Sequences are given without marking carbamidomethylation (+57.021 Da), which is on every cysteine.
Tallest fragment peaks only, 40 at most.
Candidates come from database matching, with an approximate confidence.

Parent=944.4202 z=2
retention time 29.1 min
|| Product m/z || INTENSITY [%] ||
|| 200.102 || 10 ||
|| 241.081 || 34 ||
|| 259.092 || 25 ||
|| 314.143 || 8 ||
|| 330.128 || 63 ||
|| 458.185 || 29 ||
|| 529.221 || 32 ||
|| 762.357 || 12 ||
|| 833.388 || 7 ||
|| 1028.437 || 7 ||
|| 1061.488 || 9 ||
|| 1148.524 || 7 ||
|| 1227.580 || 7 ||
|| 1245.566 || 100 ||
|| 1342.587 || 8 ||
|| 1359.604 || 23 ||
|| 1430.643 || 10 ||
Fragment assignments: 762.357 is y8; 833.388 is y9; 1061.488 is y11; 1148.524 is y12; 1245.566 is y13; 1359.604 is y14; 1430.643 is y15; 259.092 is b2; 330.128 is b3; 458.185 is b4; 529.221 is b5; 1342.587 is y14-NH3; 241.081 is b2-H2O; 200.102 is internal AQ; 314.143 is internal QAN
Rank 1: [+42.0106]-SEAQANPSNNAGGDSVEAK 0.99
Formula: C74H118N24O34; Precursor mass error: +0.9 ppm; Share of listed intensity explained: 96%; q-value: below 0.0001; Taxon: Nasonia vitripennis; Stretches of unproven order: S1-E2, G12-K19

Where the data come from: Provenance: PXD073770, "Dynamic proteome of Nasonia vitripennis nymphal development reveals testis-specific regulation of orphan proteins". The sample was obtained from Nasonia vitripennis. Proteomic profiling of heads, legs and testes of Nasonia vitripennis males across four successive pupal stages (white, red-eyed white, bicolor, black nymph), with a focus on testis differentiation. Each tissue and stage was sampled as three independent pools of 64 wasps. Enzyme: trypsin. Measured on Q Exactive HF.